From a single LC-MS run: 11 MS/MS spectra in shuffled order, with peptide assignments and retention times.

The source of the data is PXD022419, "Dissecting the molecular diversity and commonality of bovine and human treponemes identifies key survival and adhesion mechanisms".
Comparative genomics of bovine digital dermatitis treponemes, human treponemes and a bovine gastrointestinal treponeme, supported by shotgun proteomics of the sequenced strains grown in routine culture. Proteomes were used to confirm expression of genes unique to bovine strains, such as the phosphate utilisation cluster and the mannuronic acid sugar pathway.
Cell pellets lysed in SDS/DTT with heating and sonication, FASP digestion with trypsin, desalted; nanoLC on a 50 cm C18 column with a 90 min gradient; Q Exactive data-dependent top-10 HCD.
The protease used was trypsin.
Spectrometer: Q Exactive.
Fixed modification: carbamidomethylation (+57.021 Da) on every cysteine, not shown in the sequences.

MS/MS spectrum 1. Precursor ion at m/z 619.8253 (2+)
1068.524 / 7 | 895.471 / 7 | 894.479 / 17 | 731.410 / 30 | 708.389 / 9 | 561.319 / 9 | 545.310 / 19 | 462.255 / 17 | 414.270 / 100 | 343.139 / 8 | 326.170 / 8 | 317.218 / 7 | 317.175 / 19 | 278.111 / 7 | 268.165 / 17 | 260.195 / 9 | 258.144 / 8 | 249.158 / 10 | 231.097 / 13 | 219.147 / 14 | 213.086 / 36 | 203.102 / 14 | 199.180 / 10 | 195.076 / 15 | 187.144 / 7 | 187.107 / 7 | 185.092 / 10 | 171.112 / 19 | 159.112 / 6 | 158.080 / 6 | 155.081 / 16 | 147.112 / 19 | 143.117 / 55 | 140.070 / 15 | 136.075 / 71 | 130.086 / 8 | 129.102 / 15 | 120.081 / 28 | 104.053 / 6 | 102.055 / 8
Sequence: AVSSWFVSVEK
ID confidence: near certain
Identified fragments: 102.055: imm(E), 120.081: imm(F), 129.102: y1-H2O, 130.086: y1-NH3, 143.117: a2, 147.112: y1, 171.112: b2, 258.144: b3, 462.255: y4, 561.319: y5, 708.389: y6, 894.479: y7, 1068.524: y9
Probable co-eluting peptide: ETLYSVMPGLK (2+, m/z 619.33): 231.097: b2, 260.195: y2, 317.218: y3, 414.270: y4, 545.310: y5, 731.410: y7
Elution time: 58.4 minutes

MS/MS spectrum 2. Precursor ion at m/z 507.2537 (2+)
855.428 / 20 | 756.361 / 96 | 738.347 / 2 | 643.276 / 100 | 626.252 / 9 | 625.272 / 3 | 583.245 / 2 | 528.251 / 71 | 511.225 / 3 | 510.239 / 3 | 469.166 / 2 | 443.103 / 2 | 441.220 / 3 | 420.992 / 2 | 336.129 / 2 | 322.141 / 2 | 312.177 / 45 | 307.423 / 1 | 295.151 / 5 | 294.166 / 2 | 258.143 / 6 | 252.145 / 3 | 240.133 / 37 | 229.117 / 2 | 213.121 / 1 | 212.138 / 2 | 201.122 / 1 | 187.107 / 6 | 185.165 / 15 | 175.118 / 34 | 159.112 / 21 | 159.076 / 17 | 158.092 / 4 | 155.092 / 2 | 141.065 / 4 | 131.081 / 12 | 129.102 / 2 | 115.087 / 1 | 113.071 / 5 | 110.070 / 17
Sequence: ASVIDSEHR
ID confidence: near certain
Identified fragments: 110.070: imm(H), 131.081: a2, 141.065: b2-H2O, 158.092: y1-NH3, 159.076: b2, 159.112: internal SV-CO, 175.118: y1, 187.107: internal SV, 201.122: internal ID-CO, 229.117: internal ID, 240.133: b3-H2O, 258.143: b3, 294.166: y2-H2O, 295.151: y2-NH3, 312.177: y2, 322.141: y5^2, 441.220: y3, 469.166: internal DSEH, 510.239: y4-H2O, 511.225: y4-NH3, 528.251: y4, 625.272: y5-H2O, 626.252: y5-NH3, 643.276: y5, 738.347: y6-H2O, 756.361: y6, 855.428: y7
Elution time: 21.2 minutes

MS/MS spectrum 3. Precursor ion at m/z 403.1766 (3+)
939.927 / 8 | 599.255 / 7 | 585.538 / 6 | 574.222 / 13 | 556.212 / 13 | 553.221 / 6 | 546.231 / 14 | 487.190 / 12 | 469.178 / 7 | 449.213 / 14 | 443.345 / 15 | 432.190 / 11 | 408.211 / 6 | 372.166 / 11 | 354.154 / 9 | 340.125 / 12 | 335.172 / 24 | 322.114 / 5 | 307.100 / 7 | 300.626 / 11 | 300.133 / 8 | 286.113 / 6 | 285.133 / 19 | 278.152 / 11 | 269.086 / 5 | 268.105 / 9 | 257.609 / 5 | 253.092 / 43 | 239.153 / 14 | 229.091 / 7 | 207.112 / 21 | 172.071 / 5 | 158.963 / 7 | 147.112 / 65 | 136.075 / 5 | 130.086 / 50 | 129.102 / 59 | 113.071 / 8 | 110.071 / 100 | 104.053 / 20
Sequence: SFHDSANNGMK
ID confidence: near certain
Identified fragments: 104.053: imm(M), 110.071: imm(H), 129.102: y1-H2O, 130.086: y1-NH3, 147.112: y1, 172.071: internal NG, 207.112: a2, 229.091: internal NN, 253.092: internal HD, 278.152: y2, 285.133: internal FH, 286.113: internal NNG, 322.114: internal HDS-H2O, 335.172: y3, 340.125: internal HDS, 354.154: b3-H2O, 372.166: b3, 432.190: y4-NH3, 449.213: y4, 469.178: b4-H2O, 487.190: b4, 546.231: y5-NH3, 556.212: b5-H2O, 574.222: b5
Elution time: 19.9 minutes

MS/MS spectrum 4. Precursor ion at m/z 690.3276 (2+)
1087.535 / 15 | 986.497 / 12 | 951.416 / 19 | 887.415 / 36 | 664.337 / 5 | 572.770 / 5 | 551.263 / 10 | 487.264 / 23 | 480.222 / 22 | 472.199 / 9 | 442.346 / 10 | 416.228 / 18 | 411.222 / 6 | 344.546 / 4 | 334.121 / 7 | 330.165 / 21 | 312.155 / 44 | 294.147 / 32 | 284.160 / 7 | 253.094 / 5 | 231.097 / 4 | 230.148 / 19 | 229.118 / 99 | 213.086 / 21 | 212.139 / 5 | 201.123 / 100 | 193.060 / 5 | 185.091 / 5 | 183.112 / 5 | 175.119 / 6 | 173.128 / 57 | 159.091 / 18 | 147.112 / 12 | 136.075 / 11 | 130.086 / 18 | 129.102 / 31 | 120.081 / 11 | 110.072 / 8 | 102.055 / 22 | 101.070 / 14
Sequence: VETVGDDIAWM[Oxidation]K
ID confidence: near certain
Identified fragments: 102.055: imm(E), 129.102: y1-H2O, 130.086: y1-NH3, 147.112: y1, 159.091: imm(W), 201.123: a2, 213.086: internal ET-H2O, 229.118: b2, 230.148: y2-CH4SO, 231.097: internal ET, 294.147: y2, 312.155: b3-H2O, 330.165: b3, 334.121: internal WM[Oxidation], 411.222: b4-H2O, 416.228: y3-CH4SO, 480.222: y3, 487.264: y4-CH4SO, 551.263: y4, 664.337: y5, 887.415: y8-CH4SO, 951.416: y8, 1087.535: y10-CH4SO
Elution time: 49.1 minutes

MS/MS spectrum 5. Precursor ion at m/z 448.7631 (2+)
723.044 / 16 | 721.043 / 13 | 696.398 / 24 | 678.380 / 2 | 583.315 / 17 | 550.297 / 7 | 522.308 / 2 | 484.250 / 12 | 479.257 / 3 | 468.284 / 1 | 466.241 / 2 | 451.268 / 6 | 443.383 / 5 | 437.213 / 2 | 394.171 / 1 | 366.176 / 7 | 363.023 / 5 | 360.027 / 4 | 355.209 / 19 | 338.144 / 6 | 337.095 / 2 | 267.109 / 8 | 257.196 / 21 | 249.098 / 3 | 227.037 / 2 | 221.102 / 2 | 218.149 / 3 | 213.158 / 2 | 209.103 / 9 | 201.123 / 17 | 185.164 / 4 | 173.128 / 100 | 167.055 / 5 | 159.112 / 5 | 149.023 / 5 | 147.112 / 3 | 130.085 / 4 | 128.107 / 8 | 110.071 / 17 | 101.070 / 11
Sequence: TVIVEHAK
ID confidence: near certain
Identified fragments: 110.071: imm(H), 130.085: y1-NH3, 147.112: y1, 173.128: a2, 185.164: internal VI-CO, 201.123: b2, 209.103: internal HA, 213.158: internal VI, 218.149: y2, 249.098: internal EH-H2O, 267.109: internal EH, 338.144: internal EHA, 355.209: y3, 366.176: internal VEH, 437.213: internal VEHA, 466.241: y4-H2O, 479.257: internal IVEH, 484.250: y4, 583.315: y5, 696.398: y6
Elution time: 19.5 minutes

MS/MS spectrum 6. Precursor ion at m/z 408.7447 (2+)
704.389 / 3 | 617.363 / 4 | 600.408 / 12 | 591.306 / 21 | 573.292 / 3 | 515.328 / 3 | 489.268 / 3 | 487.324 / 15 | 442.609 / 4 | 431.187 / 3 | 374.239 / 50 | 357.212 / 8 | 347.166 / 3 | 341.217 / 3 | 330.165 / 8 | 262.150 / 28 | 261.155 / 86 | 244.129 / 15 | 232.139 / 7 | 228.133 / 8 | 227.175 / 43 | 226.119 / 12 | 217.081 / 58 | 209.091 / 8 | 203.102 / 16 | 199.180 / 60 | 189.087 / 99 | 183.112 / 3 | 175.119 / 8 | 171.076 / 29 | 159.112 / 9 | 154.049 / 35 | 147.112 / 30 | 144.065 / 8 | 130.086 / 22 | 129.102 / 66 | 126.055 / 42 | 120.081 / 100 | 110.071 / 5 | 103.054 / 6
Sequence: SELIINK
ID confidence: very likely
Identified fragments: 129.102: y1-H2O, 130.086: y1-NH3, 147.112: y1, 189.087: a2, 199.180: internal LI-CO, 217.081: b2, 227.175: internal LI, 228.133: internal IN, 244.129: y2-NH3, 261.155: y2, 330.165: b3, 341.217: internal IIN, 357.212: y3-NH3, 374.239: y3, 487.324: y4, 600.408: y5
Elution time: 34.4 minutes

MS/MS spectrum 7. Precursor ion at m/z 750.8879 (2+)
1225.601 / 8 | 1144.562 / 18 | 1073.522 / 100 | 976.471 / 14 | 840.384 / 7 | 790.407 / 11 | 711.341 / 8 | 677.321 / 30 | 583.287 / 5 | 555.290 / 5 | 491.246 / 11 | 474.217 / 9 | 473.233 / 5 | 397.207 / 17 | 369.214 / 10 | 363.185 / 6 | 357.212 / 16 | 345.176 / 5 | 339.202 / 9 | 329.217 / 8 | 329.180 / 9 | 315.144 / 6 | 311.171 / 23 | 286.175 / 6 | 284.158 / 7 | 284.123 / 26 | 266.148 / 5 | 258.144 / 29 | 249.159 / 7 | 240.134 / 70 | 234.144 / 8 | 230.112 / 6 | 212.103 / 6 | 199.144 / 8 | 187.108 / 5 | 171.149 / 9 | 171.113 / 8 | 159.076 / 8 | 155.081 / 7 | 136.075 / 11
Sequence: ASVVAPGEIWQESK
ID confidence: near certain
Identified fragments: 155.081: internal PG, 159.076: b2, 171.113: internal VA, 171.149: internal VV-CO, 187.108: internal SV, 199.144: internal VV, 234.144: y2, 240.134: b3-H2O, 258.144: b3, 284.123: internal PGE, 286.175: internal SVV, 315.144: internal WQ, 329.217: a4, 339.202: b4-H2O, 345.176: y3-H2O, 357.212: b4, 363.185: y3, 397.207: internal PGEI, 473.233: y4-H2O, 474.217: y4-NH3, 491.246: y4, 583.287: internal PGEIW, 677.321: y5, 711.341: internal PGEIWQ, 790.407: y6, 976.471: y8, 1073.522: y9, 1144.562: y10
Elution time: 53.1 minutes

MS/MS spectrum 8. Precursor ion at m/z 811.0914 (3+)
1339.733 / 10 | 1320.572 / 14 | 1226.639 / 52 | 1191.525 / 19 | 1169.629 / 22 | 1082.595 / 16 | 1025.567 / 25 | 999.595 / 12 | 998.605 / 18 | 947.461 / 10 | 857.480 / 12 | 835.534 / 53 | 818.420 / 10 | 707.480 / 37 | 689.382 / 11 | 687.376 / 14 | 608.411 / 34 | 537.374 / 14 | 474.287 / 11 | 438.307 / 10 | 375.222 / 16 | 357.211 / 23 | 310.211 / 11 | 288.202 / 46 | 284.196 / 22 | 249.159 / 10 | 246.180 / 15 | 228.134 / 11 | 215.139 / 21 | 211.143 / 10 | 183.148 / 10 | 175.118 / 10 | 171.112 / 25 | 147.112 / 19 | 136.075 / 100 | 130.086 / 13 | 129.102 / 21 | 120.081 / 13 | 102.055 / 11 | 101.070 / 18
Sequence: KPIVVAVQYLEDEEENTVEVK
ID confidence: near certain
Identified fragments: 101.070: imm(Q), 102.055: imm(E), 129.102: y1-H2O, 130.086: y1-NH3, 136.075: imm(Y), 147.112: y1, 211.143: b4-NH3^2, 228.134: internal VQ, 246.180: y2, 310.211: internal PIV, 357.211: y3-H2O, 375.222: y3, 438.307: b4, 474.287: y4, 537.374: b5, 608.411: b6, 689.382: y6, 707.480: b7, 818.420: y7, 835.534: b8, 947.461: y8, 998.605: b9, 1191.525: y10, 1320.572: y11
Probable co-eluting peptide: VAIIGSGPAGLAAAADIR (2+, m/z 811.96): 171.112: b2, 175.118: y1, 284.196: b3, 288.202: y2, 687.376: y7, 857.480: y9, 1025.567: y11, 1082.595: y12, 1169.629: y13, 1226.639: y14, 1339.733: y15
Elution time: 62.6 minutes

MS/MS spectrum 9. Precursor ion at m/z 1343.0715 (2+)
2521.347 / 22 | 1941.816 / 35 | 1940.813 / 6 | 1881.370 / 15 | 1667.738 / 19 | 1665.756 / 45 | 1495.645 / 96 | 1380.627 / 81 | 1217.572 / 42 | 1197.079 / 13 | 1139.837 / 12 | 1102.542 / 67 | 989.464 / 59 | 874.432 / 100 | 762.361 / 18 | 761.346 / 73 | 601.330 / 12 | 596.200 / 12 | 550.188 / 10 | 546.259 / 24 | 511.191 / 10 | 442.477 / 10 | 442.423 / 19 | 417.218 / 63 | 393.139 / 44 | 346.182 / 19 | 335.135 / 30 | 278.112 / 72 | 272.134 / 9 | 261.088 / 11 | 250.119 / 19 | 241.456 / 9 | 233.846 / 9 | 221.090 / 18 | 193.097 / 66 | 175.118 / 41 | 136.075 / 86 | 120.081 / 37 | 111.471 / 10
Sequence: GYNYDMFEGIDYDIDISQEAGNR
ID confidence: near certain
Identified fragments: 120.081: imm(F), 136.075: imm(Y), 175.118: y1, 193.097: a2, 221.090: b2, 250.119: internal YN-CO, 272.134: y2-NH3, 278.112: internal YN, 335.135: b3, 346.182: y3, 393.139: internal NYD, 417.218: y4, 546.259: y5, 596.200: b5-NH3, 761.346: y7, 874.432: y8, 989.464: y9, 1102.542: y10, 1217.572: y11, 1380.627: y12, 1495.645: y13, 1665.756: y15
Elution time: 75.0 minutes

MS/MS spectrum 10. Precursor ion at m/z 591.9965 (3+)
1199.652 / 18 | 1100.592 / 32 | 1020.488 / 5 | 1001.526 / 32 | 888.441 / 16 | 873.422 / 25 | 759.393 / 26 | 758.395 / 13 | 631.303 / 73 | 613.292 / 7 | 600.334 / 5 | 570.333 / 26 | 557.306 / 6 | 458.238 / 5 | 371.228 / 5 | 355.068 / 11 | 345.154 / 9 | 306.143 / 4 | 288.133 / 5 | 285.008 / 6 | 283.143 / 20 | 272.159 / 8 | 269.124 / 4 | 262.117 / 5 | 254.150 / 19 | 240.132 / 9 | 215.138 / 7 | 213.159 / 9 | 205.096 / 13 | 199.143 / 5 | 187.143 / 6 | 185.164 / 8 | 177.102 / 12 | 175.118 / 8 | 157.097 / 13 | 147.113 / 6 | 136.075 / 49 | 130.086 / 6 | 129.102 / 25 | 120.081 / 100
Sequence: VGFGTIVVLEKPGNSEK
ID confidence: near certain
Identified fragments: 120.081: imm(F), 129.102: a2, 130.086: y1-NH3, 147.113: y1, 157.097: b2, 177.102: internal GF-CO, 185.164: internal IV-CO, 187.143: internal TI-CO, 199.143: internal VV, 205.096: internal GF, 213.159: internal IV, 215.138: internal TI, 254.150: internal GTI-H2O, 262.117: internal GFG, 269.124: internal PGN, 272.159: internal GTI, 288.133: internal FGT-H2O, 306.143: internal FGT, 371.228: internal LEK, 557.306: b6-H2O, 600.334: y11^2, 613.292: y6-H2O, 631.303: y6, 759.393: y7, 888.441: y8, 1001.526: y9, 1100.592: y10, 1199.652: y11
Probable co-eluting peptide: YFDGMPNALR (2+, m/z 592.28): 175.118: y1, 570.333: y5, 758.395: y7, 873.422: y8, 1020.488: y9
Elution time: 53.4 minutes

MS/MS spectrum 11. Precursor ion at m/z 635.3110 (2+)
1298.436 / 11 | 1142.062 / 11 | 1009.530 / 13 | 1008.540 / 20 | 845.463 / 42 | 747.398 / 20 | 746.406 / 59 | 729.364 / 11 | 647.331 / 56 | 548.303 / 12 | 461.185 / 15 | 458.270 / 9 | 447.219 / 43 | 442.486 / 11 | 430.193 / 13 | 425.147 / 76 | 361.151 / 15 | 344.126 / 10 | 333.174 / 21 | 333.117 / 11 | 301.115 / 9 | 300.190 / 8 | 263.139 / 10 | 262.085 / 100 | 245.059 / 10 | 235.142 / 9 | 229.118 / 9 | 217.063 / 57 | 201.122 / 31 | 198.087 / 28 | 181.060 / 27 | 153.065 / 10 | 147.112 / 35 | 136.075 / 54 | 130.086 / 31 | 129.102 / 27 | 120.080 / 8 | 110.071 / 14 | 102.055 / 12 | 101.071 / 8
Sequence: M[Oxidation]NYVVTVNGEK
ID confidence: near certain
Identified fragments: 102.055: imm(E), 129.102: y1-H2O, 130.086: y1-NH3, 136.075: imm(Y), 147.112: y1, 198.087: b2-CH4SO, 201.122: internal VT, 235.142: internal YV-CO, 245.059: b2-NH3, 262.085: b2, 263.139: internal YV, 300.190: internal VVT, 301.115: internal NGE, 333.174: y3, 361.151: b3-CH4SO, 425.147: b3, 430.193: y4-NH3, 447.219: y4, 647.331: y6, 729.364: y7-NH3, 746.406: y7, 845.463: y8, 1008.540: y9
Elution time: 37.1 minutes